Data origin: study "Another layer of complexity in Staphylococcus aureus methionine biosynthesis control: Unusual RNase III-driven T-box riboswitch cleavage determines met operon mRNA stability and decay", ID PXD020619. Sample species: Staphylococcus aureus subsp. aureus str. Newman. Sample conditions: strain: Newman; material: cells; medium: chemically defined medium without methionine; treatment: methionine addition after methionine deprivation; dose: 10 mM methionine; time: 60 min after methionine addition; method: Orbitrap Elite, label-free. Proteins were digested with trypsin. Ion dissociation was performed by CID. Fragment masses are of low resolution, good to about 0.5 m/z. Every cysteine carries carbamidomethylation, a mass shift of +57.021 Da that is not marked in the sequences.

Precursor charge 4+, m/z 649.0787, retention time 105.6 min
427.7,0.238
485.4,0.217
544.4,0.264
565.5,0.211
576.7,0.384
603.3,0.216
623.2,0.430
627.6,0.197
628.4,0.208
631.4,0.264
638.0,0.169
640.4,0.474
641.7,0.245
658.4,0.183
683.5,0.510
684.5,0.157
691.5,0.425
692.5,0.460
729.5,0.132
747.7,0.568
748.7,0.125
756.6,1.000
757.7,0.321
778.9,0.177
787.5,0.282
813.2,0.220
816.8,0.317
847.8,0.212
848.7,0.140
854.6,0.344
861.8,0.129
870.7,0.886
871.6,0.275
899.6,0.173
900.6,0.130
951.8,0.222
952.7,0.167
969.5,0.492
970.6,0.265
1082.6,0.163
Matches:
- RGTTLEEIHNMTQIDYFFLHK (0.99)
Modified residues: none; Elemental formula: C117H177N31O34S; Error: +2.4 ppm; Intensity explained: 65%; Backbone bonds with an ion: 12 of 20; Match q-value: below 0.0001; From protein: Carbamoyl phosphate synthase large chain (carB, A6QGA4); Position in protein: 441-461; Organism: Staphylococcus aureus; Precursor neutral mass: 2592.286 Da; Stretches of unproven order: R1-E6, M11-T12, F18-H20
Annotated peaks:
y(4)	544.4
y(5)	691.5
y(6)	854.6
y(7)	969.5
y(7)(2+)	485.4
y(8)	1082.6
y(12)(2+)	778.9
y(13)(2+)	847.8
y(13)(3+)	565.5
y(14)(3+)	603.3
b(6)	658.4
b(7)	787.5
b(10)(2+)	576.7
b(12)(2+)	692.5
b(13)(2+)	756.6
b(15)(2+)	870.7
b(20)(3+)	816.8
b(6)-18	640.4
b(13)-18(2+)	747.7
b(14)(2+) or y(20)(3+)	813.2
y(7) isotope	970.6